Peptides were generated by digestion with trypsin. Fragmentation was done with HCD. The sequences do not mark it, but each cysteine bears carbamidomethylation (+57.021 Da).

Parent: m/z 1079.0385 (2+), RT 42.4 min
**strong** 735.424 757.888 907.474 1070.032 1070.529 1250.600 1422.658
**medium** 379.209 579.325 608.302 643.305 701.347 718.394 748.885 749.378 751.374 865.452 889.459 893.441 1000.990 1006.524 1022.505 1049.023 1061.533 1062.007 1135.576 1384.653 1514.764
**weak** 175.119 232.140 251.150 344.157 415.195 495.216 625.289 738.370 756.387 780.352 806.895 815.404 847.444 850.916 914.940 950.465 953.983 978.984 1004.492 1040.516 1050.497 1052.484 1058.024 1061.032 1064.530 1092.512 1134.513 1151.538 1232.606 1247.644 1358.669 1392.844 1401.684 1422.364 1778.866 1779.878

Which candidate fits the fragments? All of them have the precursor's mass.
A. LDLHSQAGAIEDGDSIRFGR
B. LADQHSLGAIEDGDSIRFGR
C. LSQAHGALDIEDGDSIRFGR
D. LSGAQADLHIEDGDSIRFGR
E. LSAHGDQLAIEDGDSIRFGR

D fits best.

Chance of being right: 99%
Peak annotations:
  757.888 y13 2+
  1070.529 precursor-NH3 2+
  907.474 y8
  1250.600 b12
  1070.032 precursor-H2O 2+
  735.424 y6
  1422.658 b14
  889.459 y8-H2O
  893.441 b9
  643.305 b7
  1006.524 b10
  1135.576 b11
  1022.505 y9
  379.209 y3
  1514.764 y13
  701.347 y12 2+
  749.378 y13-NH3 2+
  865.452 a9
  1384.653 y12-NH3
  748.885 y13-H2O 2+
  718.394 y6-NH3
  978.984 y18 2+
  1004.492 y9-H2O
  251.150 int. LH
  815.404 y14 2+
  1134.513 y10-NH3
  950.465 y17 2+
  1779.878 b17 M+1
  850.916 y15 2+
  756.387 b8
  175.119 y1
  1151.538 y10
  1232.606 b12-H2O
  232.140 y2
  344.157 int. SGAQ
  1401.684 y12
  625.289 b7-H2O
  806.895 y14-NH3 2+
  1778.866 b17
  914.940 y16 2+
  495.216 int. HIED
  738.370 b8-H2O